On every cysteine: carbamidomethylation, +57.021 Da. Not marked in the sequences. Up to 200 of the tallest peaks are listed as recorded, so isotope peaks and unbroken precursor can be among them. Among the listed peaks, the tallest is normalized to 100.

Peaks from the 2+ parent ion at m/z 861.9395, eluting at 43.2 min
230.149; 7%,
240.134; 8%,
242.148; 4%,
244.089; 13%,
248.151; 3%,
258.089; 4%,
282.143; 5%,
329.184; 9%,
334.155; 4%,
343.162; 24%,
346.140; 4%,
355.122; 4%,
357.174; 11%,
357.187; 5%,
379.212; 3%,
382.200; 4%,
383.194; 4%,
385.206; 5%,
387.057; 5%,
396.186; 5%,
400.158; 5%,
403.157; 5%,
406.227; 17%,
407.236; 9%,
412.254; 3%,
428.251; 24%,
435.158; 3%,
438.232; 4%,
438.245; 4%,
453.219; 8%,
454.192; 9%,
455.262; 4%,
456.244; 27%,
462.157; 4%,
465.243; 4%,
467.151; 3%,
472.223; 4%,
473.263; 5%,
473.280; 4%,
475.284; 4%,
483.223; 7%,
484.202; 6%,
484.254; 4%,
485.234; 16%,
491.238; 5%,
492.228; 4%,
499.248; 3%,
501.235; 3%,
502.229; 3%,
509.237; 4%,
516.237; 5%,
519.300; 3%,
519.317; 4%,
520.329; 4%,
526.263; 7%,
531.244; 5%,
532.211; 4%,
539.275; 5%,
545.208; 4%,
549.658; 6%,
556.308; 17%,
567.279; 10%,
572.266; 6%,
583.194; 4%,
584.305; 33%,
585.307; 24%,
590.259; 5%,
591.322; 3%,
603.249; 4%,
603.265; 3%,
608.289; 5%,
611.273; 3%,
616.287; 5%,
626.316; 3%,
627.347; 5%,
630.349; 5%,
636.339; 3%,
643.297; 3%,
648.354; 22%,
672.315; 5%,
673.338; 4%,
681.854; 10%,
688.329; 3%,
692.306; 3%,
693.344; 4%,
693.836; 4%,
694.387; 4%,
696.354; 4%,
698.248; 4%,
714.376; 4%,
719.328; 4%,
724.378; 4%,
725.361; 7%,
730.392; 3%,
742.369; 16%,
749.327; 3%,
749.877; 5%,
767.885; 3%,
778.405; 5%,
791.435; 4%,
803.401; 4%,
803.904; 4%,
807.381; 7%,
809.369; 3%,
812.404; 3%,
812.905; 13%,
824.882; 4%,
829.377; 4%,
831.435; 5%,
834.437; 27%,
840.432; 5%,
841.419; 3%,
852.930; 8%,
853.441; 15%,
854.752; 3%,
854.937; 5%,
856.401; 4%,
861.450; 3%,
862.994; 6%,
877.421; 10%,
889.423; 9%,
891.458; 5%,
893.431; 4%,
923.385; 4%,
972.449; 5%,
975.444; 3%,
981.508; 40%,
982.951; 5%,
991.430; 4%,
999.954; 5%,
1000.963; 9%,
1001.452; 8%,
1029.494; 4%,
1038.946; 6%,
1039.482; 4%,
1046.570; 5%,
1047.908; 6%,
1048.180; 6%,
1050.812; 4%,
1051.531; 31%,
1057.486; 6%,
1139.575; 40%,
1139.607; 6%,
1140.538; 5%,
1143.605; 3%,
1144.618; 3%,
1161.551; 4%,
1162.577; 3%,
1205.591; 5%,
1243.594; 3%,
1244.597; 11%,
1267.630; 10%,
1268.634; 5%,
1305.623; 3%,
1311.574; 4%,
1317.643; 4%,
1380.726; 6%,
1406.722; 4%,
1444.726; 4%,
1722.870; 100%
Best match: VAGDLQSAFWELSATK (prob. 0.90)
Modifications: none; Mass error: +1.2 ppm; Bond coverage: 9 of 15; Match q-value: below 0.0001; Species: Caulobacter vibrioides; Observed mass: 1721.864 Da
What each peak is:
y4: 406.227
y5: 519.317
y6: 648.354
y7: 834.437
y8: 981.508
y10: 1139.575
y11: 1267.630
y12: 1380.726
y15++: 812.404
b4: 343.162
b5: 456.244
b6: 584.305
b8: 742.369
b12: 1317.643
y2-H2O: 230.149
y6-H2O: 630.349
y12-H2O++: 681.854
y14-H2O++: 767.885
y15-H2O++: 803.401
y15-NH3++: 803.904
b5-H2O: 438.232
b6-NH3: 567.279
a5: 428.251
a6: 556.308
a8: 714.376
p-H2O++: 852.930
p: 1722.870
int LQS: 329.184
int DLQ: 357.174
int SAFW: 492.228
b6 isotope: 585.307
y11 isotope: 1268.634

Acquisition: Sample origin: Caulobacter vibrioides NA1000. Sample conditions: strain: NA1000; material: whole cells. The proteins had been digested by trypsin. These spectra were measured on timsTOF Pro.